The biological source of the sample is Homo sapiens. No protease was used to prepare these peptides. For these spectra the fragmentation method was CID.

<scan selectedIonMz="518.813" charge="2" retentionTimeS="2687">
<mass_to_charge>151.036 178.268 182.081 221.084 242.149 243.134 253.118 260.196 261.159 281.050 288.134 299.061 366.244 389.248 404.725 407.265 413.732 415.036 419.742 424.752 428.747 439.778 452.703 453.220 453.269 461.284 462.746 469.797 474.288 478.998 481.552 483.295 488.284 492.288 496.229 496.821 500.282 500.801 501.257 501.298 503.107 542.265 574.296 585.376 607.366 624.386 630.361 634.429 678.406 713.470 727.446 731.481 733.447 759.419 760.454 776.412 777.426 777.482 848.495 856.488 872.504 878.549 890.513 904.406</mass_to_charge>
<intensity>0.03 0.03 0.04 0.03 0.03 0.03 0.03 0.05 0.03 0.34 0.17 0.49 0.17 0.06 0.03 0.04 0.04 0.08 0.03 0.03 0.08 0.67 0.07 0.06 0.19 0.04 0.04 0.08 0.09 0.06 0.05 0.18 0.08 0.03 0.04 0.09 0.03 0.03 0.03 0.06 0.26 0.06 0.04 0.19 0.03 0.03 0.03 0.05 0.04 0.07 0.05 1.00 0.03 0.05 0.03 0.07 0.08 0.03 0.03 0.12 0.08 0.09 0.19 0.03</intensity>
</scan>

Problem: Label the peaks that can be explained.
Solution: y2 at 260.196; int(FI) at 261.159; b3-H2O at 288.134; y6(2+) at 366.244; y3 at 407.265; y7(2+) at 439.778; y8-H2O(2+) at 474.288; y8(2+) at 483.295; int(PKVFI) at 585.376; b6 at 630.361; y5 at 634.429; y6 at 731.481; b7-H2O at 759.419; b7 at 777.426; b8-H2O at 872.504; y7 at 878.549; b8 at 890.513

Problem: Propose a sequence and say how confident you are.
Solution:
1. ASFPKVFIK (0.99)

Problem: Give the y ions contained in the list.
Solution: y2, y3, y5, y6, y7 and y8.